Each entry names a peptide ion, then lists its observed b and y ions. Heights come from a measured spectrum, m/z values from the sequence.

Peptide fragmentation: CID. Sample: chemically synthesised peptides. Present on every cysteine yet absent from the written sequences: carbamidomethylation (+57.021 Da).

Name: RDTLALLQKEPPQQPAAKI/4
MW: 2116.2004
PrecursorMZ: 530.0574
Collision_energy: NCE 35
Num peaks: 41
250.166 180 y5(2+)
260.197 30 y2
279.156 10 b5(2+)
314.195 20 y6(2+)
331.234 10 y3
335.698 100 b6(2+)
378.224 40 y7(2+)
392.240 320 b7(2+)
402.271 30 y4
422.579 30 b11(3+)
445.586 40 y12(3+)
454.930 40 b12(3+)
456.269 60 b8(2+)
475.277 180 y9(2+)
483.280 110 y13(3+)
486.267 30 b4
497.616 390 b13(3+)
499.324 999 y5
520.317 130 b9(2+)
539.798 190 y10(2+)
557.304 150 b5
572.653 10 b15(3+)
584.838 420 b10(2+)
596.332 30 b16(3+)
603.846 130 y11(2+)
620.011 120 b17(3+)
627.382 110 y6
633.364 100 b11(2+)
662.709 70 b18(3+)
667.875 400 y12(2+)
670.388 400 b6
681.891 20 b12(2+)
724.417 130 y13(2+)
745.920 250 b13(2+)
780.959 20 y14(2+)
783.472 80 b7
809.949 350 b14(2+)
911.531 60 b8
929.513 40 b17(2+)
949.547 10 y9
1039.626 10 b9

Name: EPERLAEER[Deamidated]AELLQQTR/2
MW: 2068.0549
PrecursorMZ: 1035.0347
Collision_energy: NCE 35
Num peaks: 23
532.284 40 y4
591.791 10 b10(2+)
645.368 30 y5
687.355 10 y11(2+)
696.367 30 b6
712.854 20 b12(2+)
758.452 330 y6
825.410 320 b7
857.466 190 y14(2+)
887.495 200 y7
897.455 10 b15(2+)
921.987 90 y15(2+)
954.453 220 b8
958.532 410 y8
970.513 999 y16(2+)
1115.617 110 y9
1244.659 190 y10
1311.618 80 b11
1373.702 30 y11
1424.702 20 b12
1557.823 10 y13
1665.844 10 b14
1894.950 40 b16

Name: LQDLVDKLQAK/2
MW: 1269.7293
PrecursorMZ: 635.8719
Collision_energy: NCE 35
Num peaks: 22
218.150 50 y2
242.150 160 b2
346.208 60 y3
357.177 400 b3
457.787 80 y8(2+)
459.293 230 y4
470.261 200 b4
515.301 360 y9(2+)
527.301 40 b9(2+)
562.819 30 b10(2+)
569.329 150 b5
579.330 320 y10(2+)
587.388 490 y5
684.356 230 b6
702.414 480 y6
801.483 390 y7
812.451 80 b7
914.567 320 y8
925.535 140 b8
1029.594 999 y9
1053.594 160 b9
1124.631 190 b10

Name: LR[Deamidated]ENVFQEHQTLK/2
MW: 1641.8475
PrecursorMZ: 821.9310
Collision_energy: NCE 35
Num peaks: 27
260.197 20 y2
271.176 50 b2
361.245 120 y3
400.219 80 b3
489.303 140 y4
514.262 40 b4
577.783 30 b9(2+)
613.330 120 b5
622.325 70 y10(2+)
626.362 340 y5
686.846 999 y11(2+)
692.336 30 b11(2+)
748.878 80 b12(2+)
755.405 280 y6
760.399 40 b6
765.389 130 y12(2+)
883.463 280 y7
888.457 40 b7
1017.500 40 b8
1030.532 809 y8
1129.600 150 y9
1154.559 110 b9
1243.643 330 y10
1282.617 140 b10
1372.686 589 y11
1383.665 50 b11
1496.749 60 b12

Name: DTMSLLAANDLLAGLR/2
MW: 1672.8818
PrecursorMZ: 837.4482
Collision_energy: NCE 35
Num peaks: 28
288.203 20 y2
345.224 320 y3
348.122 40 b3
416.262 450 y4
435.154 10 b4
529.346 340 y5
548.238 120 b5
620.375 10 y12(2+)
642.430 140 y6
661.323 230 b6
663.891 40 y13(2+)
729.411 70 y14(2+)
732.360 240 b7
757.457 220 y7
803.397 270 b8
871.500 709 y8
917.440 60 b9
942.537 899 y9
1013.574 999 y10
1032.467 90 b10
1126.658 500 y11
1145.551 260 b11
1239.742 60 y12
1258.635 360 b12
1326.774 50 y13
1329.672 280 b13
1386.693 90 b14
1499.777 230 b15

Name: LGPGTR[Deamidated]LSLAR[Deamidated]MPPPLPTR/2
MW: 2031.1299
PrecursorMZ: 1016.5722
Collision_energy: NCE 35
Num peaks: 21
373.219 60 y3
583.356 20 y5
625.358 10 y11(2+)
680.409 100 y6
696.404 20 b7
777.462 999 y7
854.482 30 y15(2+)
878.993 40 b17(2+)
882.993 30 y16(2+)
896.520 20 b9
908.502 180 y8
929.516 20 b18(2+)
967.557 20 b10
1065.587 80 y9
1136.625 100 y10
1249.708 40 y11
1255.683 120 b12
1336.741 90 y12
1352.735 10 b13
1449.788 30 b14
1659.925 20 b16

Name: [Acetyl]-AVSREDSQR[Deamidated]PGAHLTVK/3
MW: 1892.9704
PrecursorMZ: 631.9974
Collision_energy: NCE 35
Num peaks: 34
213.123 30 b2
246.181 30 y2
299.190 10 y5(2+)
300.155 20 b3
347.229 40 y3
350.667 20 b6(2+)
363.219 10 y7(2+)
394.183 60 b7(2+)
411.745 709 y8(2+)
456.257 40 b4
458.212 20 b8(2+)
460.313 30 y4
490.288 70 y9(2+)
536.755 50 b9(2+)
554.317 20 y10(2+)
585.299 90 b5
597.372 150 y5
597.833 70 y11(2+)
613.792 210 b11(2+)
649.310 10 b12(2+)
668.409 10 y6
700.326 200 b6
717.840 40 b13(2+)
719.868 20 y13(2+)
725.430 70 y7
774.382 100 b14(2+)
787.358 100 b7
822.483 999 y8
824.906 70 b15(2+)
841.434 30 y15(2+)
874.440 80 b16(2+)
915.417 260 b8
979.568 30 y9
1072.502 110 b9

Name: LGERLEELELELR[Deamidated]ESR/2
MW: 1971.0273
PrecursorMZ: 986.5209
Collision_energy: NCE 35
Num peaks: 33
391.194 859 y3
456.257 240 b4
535.280 30 b9(2+)
548.279 40 y4
569.341 70 b5
573.312 10 y9(2+)
591.822 20 b10(2+)
656.343 80 b11(2+)
661.363 250 y5
698.383 819 b6
712.885 90 b12(2+)
790.405 80 y6
791.428 50 b13(2+)
827.426 939 b7
836.947 390 y13(2+)
855.949 50 b14(2+)
899.465 50 b15(2+)
901.468 90 y14(2+)
903.489 320 y7
929.979 70 y15(2+)
940.510 180 b8
1032.532 100 y8
1069.552 819 b9
1145.616 390 y9
1182.636 150 b10
1274.659 300 y10
1311.679 999 b11
1403.701 40 y11
1424.763 200 b12
1516.785 110 y12
1581.848 60 b13
1710.891 300 b14
1797.923 70 b15

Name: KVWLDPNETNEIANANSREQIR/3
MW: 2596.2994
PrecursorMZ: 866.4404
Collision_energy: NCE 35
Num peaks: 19
414.250 20 b3
416.262 10 y3
527.334 40 b4
636.344 30 y11(2+)
642.361 180 b5
757.887 20 y13(2+)
808.411 80 y14(2+)
848.420 30 b15(2+)
929.954 30 y16(2+)
978.480 999 y17(2+)
1027.009 50 b18(2+)
1035.994 480 y18(2+)
1083.547 20 b9
1091.530 10 b19(2+)
1092.536 290 y19(2+)
1155.559 30 b20(2+)
1185.575 649 y20(2+)
1212.101 10 b21(2+)
1235.109 220 y21(2+)

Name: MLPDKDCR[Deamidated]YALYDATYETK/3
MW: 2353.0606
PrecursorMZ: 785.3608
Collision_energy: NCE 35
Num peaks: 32
245.132 30 b2
248.160 10 y2
377.203 20 y3
495.724 30 y8(2+)
540.266 80 y4
552.266 30 y9(2+)
590.760 30 b9(2+)
626.278 120 b10(2+)
641.314 60 y5
669.317 40 y11(2+)
682.820 220 b11(2+)
700.333 40 b6
712.351 70 y6
764.352 150 b12(2+)
821.866 70 b13(2+)
827.378 180 y7
827.875 70 y13(2+)
857.384 60 b14(2+)
885.388 10 y14(2+)
907.908 90 b15(2+)
989.440 20 b16(2+)
990.441 350 y8
1006.949 30 y16(2+)
1017.449 10 b8
1053.961 70 b17(2+)
1055.475 999 y17(2+)
1103.526 110 y9
1104.485 110 b18(2+)
1112.017 10 y18(2+)
1174.563 50 y10
1251.550 20 b10
1337.626 10 y11

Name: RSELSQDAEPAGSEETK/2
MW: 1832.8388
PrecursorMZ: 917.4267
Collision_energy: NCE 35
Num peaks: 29
373.183 30 b3
377.203 20 y3
486.267 30 b4
506.246 20 y4
557.262 10 b10(2+)
573.299 20 b5
593.278 30 y5
650.299 110 y6
701.358 60 b6
721.336 40 y7
731.339 30 y14(2+)
816.385 589 b7
818.389 729 y8
844.374 30 b16(2+)
887.422 170 b8
947.432 40 y9
1016.464 999 b9
1018.469 420 y10
1113.517 20 b10
1133.496 50 y11
1184.554 170 b11
1241.576 60 b12
1261.554 10 y12
1328.608 50 b13
1348.586 30 y13
1457.650 110 b14
1461.670 30 y14
1586.693 200 b15
1687.741 50 b16